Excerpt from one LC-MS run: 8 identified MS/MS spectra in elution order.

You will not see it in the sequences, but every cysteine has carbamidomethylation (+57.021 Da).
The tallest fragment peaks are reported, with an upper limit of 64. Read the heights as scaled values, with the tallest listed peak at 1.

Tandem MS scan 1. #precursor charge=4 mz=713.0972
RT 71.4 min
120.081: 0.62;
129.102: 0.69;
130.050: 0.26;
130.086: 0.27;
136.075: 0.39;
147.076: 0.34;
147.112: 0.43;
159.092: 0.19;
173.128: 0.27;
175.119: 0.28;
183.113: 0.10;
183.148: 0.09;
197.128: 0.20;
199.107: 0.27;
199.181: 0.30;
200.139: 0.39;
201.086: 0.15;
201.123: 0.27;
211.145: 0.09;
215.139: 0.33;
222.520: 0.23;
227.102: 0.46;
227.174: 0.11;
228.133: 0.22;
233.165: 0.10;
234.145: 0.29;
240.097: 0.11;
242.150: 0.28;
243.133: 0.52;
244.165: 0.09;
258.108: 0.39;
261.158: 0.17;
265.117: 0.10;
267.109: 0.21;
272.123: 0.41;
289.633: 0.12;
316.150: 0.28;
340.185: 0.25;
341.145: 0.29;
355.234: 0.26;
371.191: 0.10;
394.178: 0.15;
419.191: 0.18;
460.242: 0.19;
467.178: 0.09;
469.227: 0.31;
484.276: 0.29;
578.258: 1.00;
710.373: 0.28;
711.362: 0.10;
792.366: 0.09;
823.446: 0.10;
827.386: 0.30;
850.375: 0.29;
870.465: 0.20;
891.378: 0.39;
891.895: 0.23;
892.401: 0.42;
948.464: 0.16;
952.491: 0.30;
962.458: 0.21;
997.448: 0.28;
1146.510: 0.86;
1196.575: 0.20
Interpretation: LLQEPELELEAAVEHPSAPSEPSCSK with an M+2 precursor
Estimated probability: 99%
Matched intensity: 46%
Protein's organism: Mus musculus
Peak assignments:
578.258: y5
1146.510: y11
129.102: y1-H2O
147.112: y1
892.401: y17^2 isotope
272.123: int EAA
891.378: y8
469.227: int EPEL
952.491: b8
199.181: a2
827.386: y16^2
484.276: b4
234.145: y2
710.373: b6
242.150: int AAV
130.086: y1-NH3
355.234: b3
340.185: int PEL
891.895: y17^2
394.178: y3
289.633: y5^2
227.174: b2
823.446: b7
371.191: int LQE

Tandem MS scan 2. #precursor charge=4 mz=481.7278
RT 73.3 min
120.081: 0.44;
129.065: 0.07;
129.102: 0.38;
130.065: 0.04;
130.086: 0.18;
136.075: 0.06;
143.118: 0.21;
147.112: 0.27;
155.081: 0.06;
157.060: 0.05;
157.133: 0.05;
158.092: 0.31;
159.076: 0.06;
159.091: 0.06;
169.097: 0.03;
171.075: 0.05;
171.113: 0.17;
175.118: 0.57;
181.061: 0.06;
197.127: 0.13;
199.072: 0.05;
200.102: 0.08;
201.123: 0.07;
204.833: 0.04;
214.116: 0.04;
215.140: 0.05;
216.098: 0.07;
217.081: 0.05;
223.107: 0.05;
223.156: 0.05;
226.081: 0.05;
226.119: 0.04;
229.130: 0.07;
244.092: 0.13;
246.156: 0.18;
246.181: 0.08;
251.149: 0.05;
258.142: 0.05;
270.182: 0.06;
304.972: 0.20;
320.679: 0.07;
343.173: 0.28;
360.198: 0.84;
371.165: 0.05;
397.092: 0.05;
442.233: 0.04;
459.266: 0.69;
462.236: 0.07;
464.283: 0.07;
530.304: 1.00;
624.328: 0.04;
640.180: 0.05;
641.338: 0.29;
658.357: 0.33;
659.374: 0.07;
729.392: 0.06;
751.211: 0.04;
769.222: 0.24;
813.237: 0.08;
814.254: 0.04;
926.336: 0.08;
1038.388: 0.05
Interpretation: NEEDATELVGLAQAVNAR plus an aluminium ion in place of three protons (+23.958 Da), site not determined
Estimated probability: 90%
Protein's organism: Mus musculus
Peak assignments:
530.304: y5
360.198: y3
459.266: y4
175.118: y1
658.357: y6
158.092: y1-NH3
641.338: y6-NH3
343.173: y3-NH3
143.118: int GL-CO
246.156: y2
171.113: int GL
244.092: b2
200.102: int AQ
926.336: b8
229.130: y2-NH3
216.098: a2
729.392: y7
270.182: int LVG
226.081: b2-H2O
397.092: b3
214.116: int VN

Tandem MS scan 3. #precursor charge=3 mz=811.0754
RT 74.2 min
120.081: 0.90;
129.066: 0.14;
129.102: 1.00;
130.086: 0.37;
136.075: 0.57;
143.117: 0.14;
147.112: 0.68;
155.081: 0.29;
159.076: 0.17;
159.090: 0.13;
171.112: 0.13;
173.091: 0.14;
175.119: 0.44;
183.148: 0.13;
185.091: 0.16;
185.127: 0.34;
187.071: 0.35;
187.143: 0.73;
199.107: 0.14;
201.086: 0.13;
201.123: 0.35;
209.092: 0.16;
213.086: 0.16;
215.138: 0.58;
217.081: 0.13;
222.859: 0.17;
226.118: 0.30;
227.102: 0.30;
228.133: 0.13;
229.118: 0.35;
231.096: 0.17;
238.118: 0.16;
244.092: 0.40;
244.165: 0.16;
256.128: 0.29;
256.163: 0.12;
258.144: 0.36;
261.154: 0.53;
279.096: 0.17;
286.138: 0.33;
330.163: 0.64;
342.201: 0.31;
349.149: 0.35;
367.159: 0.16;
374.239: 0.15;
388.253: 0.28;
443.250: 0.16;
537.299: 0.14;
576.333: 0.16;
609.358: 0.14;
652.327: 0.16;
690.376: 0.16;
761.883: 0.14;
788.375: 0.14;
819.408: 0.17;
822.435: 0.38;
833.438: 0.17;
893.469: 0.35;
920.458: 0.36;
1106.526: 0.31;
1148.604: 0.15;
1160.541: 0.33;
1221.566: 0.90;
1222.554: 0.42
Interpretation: TLDLLAVEPGTVN[+0.9840]GETENSTAGLK with an M+1 precursor
Estimated probability: 90%
Matched intensity: 42%
Protein's organism: Mus musculus
Peak assignments:
129.102: y1-H2O
1221.566: y12
187.143: a2
147.112: y1
330.163: b3
215.138: b2
130.086: y1-NH3
920.458: y9
258.144: int GTV
1106.526: y11
342.201: int LDL
256.128: int PGT
388.253: y4
819.408: y8
576.333: y6
690.376: y7
238.118: int PGT-H2O
443.250: b4
788.375: y16^2
609.358: b6-H2O

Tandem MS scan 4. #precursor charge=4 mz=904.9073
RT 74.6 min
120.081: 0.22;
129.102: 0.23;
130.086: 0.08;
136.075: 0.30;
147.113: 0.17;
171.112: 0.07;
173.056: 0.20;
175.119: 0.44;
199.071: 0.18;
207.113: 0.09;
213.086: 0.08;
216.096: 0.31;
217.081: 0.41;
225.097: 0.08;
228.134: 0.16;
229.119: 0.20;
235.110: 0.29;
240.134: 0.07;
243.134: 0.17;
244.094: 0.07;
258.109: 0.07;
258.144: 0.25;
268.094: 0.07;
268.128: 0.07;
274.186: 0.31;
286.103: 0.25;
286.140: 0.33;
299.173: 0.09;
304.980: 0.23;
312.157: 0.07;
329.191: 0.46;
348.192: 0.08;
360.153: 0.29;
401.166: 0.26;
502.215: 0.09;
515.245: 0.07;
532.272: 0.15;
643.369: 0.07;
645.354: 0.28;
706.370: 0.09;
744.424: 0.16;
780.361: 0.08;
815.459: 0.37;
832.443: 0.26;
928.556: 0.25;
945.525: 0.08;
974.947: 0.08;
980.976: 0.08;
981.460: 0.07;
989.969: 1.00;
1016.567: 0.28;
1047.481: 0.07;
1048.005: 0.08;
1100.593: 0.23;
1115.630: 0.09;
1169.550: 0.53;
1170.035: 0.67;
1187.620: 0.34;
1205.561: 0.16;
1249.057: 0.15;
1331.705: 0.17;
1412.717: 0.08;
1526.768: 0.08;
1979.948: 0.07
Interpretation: DGLDTSSSSELNAPFDPHSMDSHSGDIAVIEEVR with an M+2 precursor
Estimated probability: 98%
Matched intensity: 58%
Protein's organism: Mus musculus
Peak assignments:
989.969: y18^2
1169.550: y21^2
175.119: y1
217.081: int DT
815.459: y7
1187.620: y11
286.140: b3
274.186: y2
360.153: int PFD
645.354: y5
401.166: b4
258.144: a3
928.556: y8
1100.593: y10
120.081: imm(F)
229.119: int LD
173.056: b2
199.071: int DT-H2O
243.134: int EL
744.424: y6
228.134: int LN
532.272: y4
299.173: int LNA
706.370: y13^2
502.215: b5
225.097: int HS
213.086: int DP
1047.481: y19^2
981.460: y18-NH3^2
268.128: b3-H2O
171.112: int GL
515.245: y4-NH3

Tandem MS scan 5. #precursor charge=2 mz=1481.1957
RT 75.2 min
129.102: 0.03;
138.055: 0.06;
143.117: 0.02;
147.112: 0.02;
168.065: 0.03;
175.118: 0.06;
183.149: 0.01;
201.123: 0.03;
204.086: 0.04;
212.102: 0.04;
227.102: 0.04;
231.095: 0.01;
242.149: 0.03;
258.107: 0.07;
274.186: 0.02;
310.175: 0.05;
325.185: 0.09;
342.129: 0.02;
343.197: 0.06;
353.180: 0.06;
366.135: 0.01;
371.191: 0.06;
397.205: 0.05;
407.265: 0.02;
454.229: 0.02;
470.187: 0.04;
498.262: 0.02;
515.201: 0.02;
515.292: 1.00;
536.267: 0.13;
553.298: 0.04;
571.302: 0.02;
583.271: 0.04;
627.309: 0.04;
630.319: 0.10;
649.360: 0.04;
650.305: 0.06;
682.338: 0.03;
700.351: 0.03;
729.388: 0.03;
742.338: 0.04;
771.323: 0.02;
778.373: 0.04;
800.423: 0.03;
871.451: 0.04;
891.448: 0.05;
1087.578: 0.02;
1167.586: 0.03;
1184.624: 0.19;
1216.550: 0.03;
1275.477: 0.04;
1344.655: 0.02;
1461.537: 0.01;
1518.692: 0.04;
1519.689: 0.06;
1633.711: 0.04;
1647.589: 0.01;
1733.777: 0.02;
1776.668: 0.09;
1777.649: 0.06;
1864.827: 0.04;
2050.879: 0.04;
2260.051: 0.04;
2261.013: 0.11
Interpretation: EAGIVTEPLGEMVDSSGASEEAAVDPGSVR with an M+2 precursor
Estimated probability: 90%
Matched intensity: 55%
Protein's organism: Mus musculus
Peak assignments:
515.292: y5
630.319: y6
258.107: b3
175.118: y1
343.197: a4
353.180: b4-H2O
371.191: b4
1519.689: y16 isotope
397.205: int EPLG
227.102: int EP
1633.711: y17
2260.051: y23
553.298: b6-H2O
1518.692: y16
871.451: y9
242.149: int AGI
682.338: b7-H2O
201.123: int VT
800.423: y8
700.351: b7
729.388: y7
571.302: b6
498.262: y5-NH3
1344.655: y14
274.186: y2
231.095: int TE

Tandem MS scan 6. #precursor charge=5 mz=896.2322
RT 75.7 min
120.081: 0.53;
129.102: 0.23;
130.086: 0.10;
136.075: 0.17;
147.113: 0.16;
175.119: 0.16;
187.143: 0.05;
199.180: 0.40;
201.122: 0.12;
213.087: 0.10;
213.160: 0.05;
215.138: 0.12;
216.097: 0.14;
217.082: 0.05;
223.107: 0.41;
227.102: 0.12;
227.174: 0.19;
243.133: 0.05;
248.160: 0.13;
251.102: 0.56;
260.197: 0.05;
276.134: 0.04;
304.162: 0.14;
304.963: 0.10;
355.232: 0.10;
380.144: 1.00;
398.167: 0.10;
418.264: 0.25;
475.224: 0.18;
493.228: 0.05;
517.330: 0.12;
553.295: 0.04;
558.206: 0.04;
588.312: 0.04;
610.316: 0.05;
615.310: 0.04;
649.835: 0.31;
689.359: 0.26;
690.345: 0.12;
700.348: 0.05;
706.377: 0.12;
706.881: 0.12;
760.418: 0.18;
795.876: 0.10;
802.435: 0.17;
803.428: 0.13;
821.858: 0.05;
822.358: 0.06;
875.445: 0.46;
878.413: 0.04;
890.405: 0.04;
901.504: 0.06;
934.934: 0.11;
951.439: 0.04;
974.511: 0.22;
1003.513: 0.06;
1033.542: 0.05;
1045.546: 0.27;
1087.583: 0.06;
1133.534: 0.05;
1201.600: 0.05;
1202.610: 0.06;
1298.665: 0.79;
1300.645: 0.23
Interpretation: LIQSEEINDTHIQTMDLVSQETGEKEADFQAVDNEVGLTK with an M+2 precursor
Estimated probability: 90%
Matched intensity: 35%
Protein's organism: Mus musculus
Peak assignments:
120.081: imm(F)
875.445: y8
199.180: a2
1045.546: y10
418.264: y4
129.102: y1-H2O
974.511: y9
227.174: b2
760.418: y7
147.113: y1
248.160: y2
517.330: y5
201.122: y4-NH3^2
934.934: b16^2
130.086: y1-NH3
355.232: b3
700.348: b6
553.295: b5-H2O

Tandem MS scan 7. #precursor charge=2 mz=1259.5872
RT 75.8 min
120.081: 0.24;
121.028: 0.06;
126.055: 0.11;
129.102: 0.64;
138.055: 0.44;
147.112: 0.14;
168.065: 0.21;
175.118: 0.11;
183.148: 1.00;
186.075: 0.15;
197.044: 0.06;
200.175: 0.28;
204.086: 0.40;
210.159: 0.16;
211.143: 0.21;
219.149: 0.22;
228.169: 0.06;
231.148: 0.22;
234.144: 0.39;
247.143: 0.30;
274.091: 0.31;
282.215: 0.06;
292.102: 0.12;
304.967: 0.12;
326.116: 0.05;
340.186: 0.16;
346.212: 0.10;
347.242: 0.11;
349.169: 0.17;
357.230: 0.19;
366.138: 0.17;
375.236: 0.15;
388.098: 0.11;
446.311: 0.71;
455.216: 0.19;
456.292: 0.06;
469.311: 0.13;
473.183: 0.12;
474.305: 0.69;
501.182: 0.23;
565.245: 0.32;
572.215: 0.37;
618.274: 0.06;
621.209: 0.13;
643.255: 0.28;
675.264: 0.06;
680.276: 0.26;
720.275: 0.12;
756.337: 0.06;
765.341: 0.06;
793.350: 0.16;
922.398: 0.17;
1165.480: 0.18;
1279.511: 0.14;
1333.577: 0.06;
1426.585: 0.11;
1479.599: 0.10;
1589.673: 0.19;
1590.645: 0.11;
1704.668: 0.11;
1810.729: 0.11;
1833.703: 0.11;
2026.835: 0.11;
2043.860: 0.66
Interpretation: KVFVPIEDYFNNEELDSEDSK with an M+1 precursor
Estimated probability: 99%
Matched intensity: 57%
Protein's organism: Mus musculus
Peak assignments:
446.311: a4
474.305: b4
2043.860: y17
129.102: y1-H2O
234.144: y2
565.245: y5
247.143: int VF
200.175: a2
680.276: y6
120.081: imm(F)
219.149: int VF-CO
211.143: b2-NH3
357.230: b3-H2O
1589.673: y13
1165.480: y10
922.398: y8
349.169: y3
340.186: int PIE
210.159: b2-H2O
793.350: y7
375.236: b3
147.112: y1
1279.511: y11
2026.835: y17-NH3
1833.703: y15
347.242: a3
1426.585: y12
1704.668: y14
346.212: int VFV
228.169: b2
618.274: int PIEDY
765.341: int PIEDYF
456.292: b4-H2O

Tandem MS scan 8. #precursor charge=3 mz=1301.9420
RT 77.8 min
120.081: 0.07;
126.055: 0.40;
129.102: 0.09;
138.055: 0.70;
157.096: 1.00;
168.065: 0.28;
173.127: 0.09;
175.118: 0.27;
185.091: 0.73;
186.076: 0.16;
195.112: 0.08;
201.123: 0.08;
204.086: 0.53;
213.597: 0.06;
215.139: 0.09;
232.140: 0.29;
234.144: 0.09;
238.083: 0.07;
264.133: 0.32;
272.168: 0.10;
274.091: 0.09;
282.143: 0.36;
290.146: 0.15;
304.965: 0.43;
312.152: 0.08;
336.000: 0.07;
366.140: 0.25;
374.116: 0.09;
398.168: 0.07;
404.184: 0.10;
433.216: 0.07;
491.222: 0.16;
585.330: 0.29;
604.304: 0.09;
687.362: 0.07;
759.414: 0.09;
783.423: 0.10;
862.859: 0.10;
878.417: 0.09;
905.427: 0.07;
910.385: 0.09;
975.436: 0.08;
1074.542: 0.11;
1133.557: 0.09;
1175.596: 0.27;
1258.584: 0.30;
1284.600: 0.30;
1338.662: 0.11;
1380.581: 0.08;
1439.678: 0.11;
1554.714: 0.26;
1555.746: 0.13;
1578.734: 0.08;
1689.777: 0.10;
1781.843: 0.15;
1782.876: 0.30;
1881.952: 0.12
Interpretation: SPPPPEEEAKDEEEDQTLVNLDTYTSDLHFQISK with an M+2 precursor
Estimated probability: 90%
Matched intensity: 34%
Protein's organism: Mus musculus
Peak assignments:
157.096: a2
185.091: b2
282.143: b3
264.133: b3-H2O
1175.596: y10
1554.714: y13
1781.843: y15
1338.662: y11
1074.542: y9
234.144: y2
759.414: y6
129.102: y1-H2O
374.116: int DEE
120.081: imm(F)

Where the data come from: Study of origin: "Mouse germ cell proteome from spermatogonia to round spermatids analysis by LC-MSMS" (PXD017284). Sample species: Mus musculus. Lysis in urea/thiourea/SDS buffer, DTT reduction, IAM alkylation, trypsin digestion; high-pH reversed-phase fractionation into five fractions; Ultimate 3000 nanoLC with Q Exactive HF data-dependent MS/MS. Sample conditions: material: male germ cells; fraction: fraction 1. Digestion enzyme: trypsin. The fragmentation method was HCD, and the measurements were made on Q Exactive HF.